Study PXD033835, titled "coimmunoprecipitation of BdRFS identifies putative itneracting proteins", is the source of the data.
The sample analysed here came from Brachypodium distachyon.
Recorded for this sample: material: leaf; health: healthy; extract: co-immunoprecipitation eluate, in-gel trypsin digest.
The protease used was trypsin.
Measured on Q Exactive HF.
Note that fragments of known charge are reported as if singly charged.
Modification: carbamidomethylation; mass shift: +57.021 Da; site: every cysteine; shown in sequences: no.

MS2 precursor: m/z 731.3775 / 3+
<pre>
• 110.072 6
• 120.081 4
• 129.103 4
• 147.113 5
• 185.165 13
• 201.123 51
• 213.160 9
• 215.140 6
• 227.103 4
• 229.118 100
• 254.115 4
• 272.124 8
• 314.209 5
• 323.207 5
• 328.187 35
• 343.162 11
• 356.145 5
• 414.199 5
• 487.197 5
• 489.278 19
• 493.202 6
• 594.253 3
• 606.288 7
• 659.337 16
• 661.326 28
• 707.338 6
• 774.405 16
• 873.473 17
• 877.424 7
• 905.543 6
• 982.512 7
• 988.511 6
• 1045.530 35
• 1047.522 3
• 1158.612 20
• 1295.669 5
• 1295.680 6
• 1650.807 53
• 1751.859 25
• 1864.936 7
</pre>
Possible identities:
1. VEVITPEEHLGDVIGDLNSR	99%
Matched intensity: 86%
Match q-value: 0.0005
Neutral mass: 2191.111 Da
Marked peaks: 489.278 y4, 661.326 y6, 774.405 y7, 873.473 y8, 988.511 y9, 1045.530 y10, 1158.612 y11, 1295.669 y12, 1650.807 y15, 1751.859 y16, 1864.936 y17, 982.512 y18(2+), 229.118 b2, 328.187 b3, 201.123 a2, 185.165 int(VI-28), 213.160 int(VI), 215.140 int(IT), 227.103 int(PE), 272.124 int(GDV), 314.209 int(VIT), 343.162 int(DLN), 356.145 int(PEE), 493.202 int(PEEH), 606.288 int(PEEHL), 110.072 H immonium